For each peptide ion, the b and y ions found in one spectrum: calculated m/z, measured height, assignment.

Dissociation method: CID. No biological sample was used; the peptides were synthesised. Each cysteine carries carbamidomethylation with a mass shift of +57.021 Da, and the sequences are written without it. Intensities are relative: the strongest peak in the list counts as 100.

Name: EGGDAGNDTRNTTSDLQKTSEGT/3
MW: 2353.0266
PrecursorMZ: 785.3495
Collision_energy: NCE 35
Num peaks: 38
306.130 2 y3
359.120 5 b4
393.162 2 y4
430.157 5 b5
432.227 2 y8++
494.209 10 y5
533.257 2 y10++
544.224 2 b11++
583.780 5 y11++
594.747 7 b12++
622.304 51 y6
645.271 15 b13++
688.787 10 b14++
691.326 5 y13++
716.248 17 b8
746.301 41 b15++
750.363 54 y7
769.376 7 y14++
802.843 15 b16++
819.900 34 y15++
863.447 22 y8
866.872 41 b17++
877.414 20 y16++
930.920 12 b18++
934.435 17 y17++
962.946 85 y18++
973.397 12 b10
978.474 20 y9
981.443 27 b19++
998.464 46 y19++
1024.959 39 b20++
1055.978 12 y20++
1065.506 44 y10
1084.489 10 y21++
1089.481 100 b21++
1112.999 2 y22++
1117.991 49 b22++
1166.554 12 y11

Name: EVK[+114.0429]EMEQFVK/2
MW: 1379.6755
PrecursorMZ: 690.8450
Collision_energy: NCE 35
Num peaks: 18
246.181 4 y2
393.250 15 y3
471.256 15 b3
521.308 18 y4
568.258 4 b8++
576.790 100 y8++
600.299 3 b4
617.792 2 b9++
626.324 12 y9++
650.351 27 y5
731.339 3 b5
781.391 34 y6
860.382 3 b6
910.434 56 y7
988.440 3 b7
1135.509 3 b8
1152.572 5 y8
1234.577 12 b9

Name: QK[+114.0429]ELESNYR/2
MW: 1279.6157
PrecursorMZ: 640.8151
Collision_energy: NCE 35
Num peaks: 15
338.182 16 y2
371.204 5 b2
371.690 2 b5++
452.225 18 y3
455.717 1 y7++
500.246 6 b3
539.257 100 y4
576.786 9 y8++
613.330 6 b4
668.300 63 y5
742.373 5 b5
781.384 45 y6
829.405 1 b6
910.427 58 y7
1106.511 2 b8

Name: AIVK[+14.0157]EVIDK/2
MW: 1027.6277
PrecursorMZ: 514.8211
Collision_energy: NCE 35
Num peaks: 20
147.113 4 y1
185.128 7 b2
262.140 33 y2
302.171 18 y5++
327.713 1 b6++
373.226 4 y6++
375.224 9 y3
384.255 5 b7++
422.761 24 y7++
426.307 3 b4
441.768 2 b8++
474.292 17 y4
479.303 6 y8++
555.350 22 b5
603.335 7 y5
654.419 31 b6
745.445 11 y6
767.503 67 b7
844.514 21 y7
882.529 100 b8

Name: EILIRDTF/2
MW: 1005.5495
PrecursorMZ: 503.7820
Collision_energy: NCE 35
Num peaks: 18
166.086 59 y1
243.134 16 b2
267.134 4 y2
269.635 1 y4++
313.205 2 b5++
326.177 4 y5++
356.218 10 b3
370.719 2 b6++
382.161 26 y3
421.243 100 b7++
439.261 3 y7++
469.302 6 b4
538.262 81 y4
625.403 3 b5
651.346 30 y5
740.430 1 b6
764.430 33 y6
841.478 43 b7

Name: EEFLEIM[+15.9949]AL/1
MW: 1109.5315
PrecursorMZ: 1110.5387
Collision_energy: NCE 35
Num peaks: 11
350.174 2 y3
406.161 5 b3
463.258 14 y4
519.245 6 b4
592.301 4 y5
648.288 15 b5
705.385 6 y6
761.372 37 b6
852.454 11 y7
908.407 49 b7
979.444 100 b8

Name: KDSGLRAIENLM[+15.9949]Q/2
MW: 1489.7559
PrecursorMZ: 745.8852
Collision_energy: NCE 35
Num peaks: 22
244.129 11 b2
294.112 29 y2
407.196 11 y3
485.769 14 b9++
521.239 11 y4
542.791 7 b10++
599.333 50 b11++
624.324 7 y11++
650.281 14 y5
657.368 18 b6
672.851 100 b12++
681.838 18 y12++
728.405 46 b7
834.403 4 y7
841.489 57 b8
970.532 61 b9
990.504 7 y8
1084.575 29 b10
1197.659 64 b11
1247.641 36 y11
1344.694 14 b12
1362.668 18 y12

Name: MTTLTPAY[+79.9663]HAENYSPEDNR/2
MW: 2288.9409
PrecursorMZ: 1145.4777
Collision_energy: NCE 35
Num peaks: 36
404.189 3 y3
447.227 2 b4
533.231 2 y4
548.275 7 b5
584.249 1 b10++
597.755 4 y10++
630.284 53 y5
645.328 2 b6
666.284 2 y11++
705.792 9 b12++
717.316 33 y6
823.318 12 y13++
871.844 62 y14++
879.366 5 b15++
880.380 23 y7
922.368 38 y15++
943.887 3 b16++
959.394 3 b8
978.910 12 y16++
994.422 28 y8
1029.434 9 y17++
1079.958 7 y18++
1096.453 100 b9
1123.465 16 y9
1167.490 4 b10
1194.502 16 y10
1296.533 16 b11
1331.561 24 y11
1410.576 5 b12
1573.639 20 b13
1574.591 13 y12
1645.628 6 y13
1660.671 8 b14
1742.681 44 y14
1843.728 8 y15
1886.767 5 b16

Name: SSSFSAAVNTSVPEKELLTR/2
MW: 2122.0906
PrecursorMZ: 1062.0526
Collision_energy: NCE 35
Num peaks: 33
502.335 5 y4
567.241 4 b6
631.377 5 y5
636.862 1 y11++
638.278 4 b7
693.883 2 y12++
737.346 4 b8
743.417 7 y13++
746.868 2 b15++
759.472 9 y6
778.936 4 y14++
811.389 3 b16++
814.454 5 y15++
851.389 8 b9
857.970 4 y16++
888.515 2 y7
924.473 2 b18++
931.505 4 y17++
952.437 4 b10
975.021 9 y18++
985.568 100 y8
1018.537 5 y19++
1039.469 4 b11
1084.636 14 y9
1138.537 1 b12
1171.668 19 y10
1272.716 20 y11
1386.759 43 y12
1485.827 17 y13
1556.864 12 y14
1621.770 2 b16
1627.901 3 y15
1949.034 2 y18

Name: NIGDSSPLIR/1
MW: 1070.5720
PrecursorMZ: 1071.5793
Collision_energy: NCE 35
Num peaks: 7
498.340 6 y4
585.372 3 y5
672.404 100 y6
787.431 2 y7
844.452 2 y8
897.468 2 b9
957.536 3 y9

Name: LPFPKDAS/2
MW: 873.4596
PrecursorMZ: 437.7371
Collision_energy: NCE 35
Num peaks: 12
211.144 11 b2
332.669 25 y6++
358.213 13 b3
381.195 100 y7++
385.216 8 b7++
420.209 7 y4
517.262 33 y5
583.360 2 b5
664.330 30 y6
698.387 1 b6
761.383 10 y7
769.424 5 b7

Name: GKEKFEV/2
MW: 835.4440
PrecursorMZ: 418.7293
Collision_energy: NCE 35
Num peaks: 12
186.124 36 b2
247.129 4 y2
295.668 5 b5++
315.166 13 b3
360.190 68 b6++
390.219 11 y6++
394.197 10 y3
443.261 10 b4
522.292 22 y4
590.330 11 b5
651.335 100 y5
719.372 37 b6

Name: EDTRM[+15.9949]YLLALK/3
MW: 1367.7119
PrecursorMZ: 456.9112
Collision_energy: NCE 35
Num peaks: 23
130.602 1 y2++
147.113 4 y1
222.663 5 y4++
245.077 2 b2
260.197 9 y2
279.205 4 y5++
325.134 2 b5++
331.234 20 y3
346.124 2 b3
360.736 4 y6++
406.666 3 b6++
434.254 7 y7++
444.318 100 y4
463.208 1 b7++
512.305 5 y8++
555.268 3 b9++
557.402 31 y5
562.828 5 y9++
611.810 3 b10++
620.342 2 y10++
649.261 1 b5
720.465 7 y6
867.501 2 y7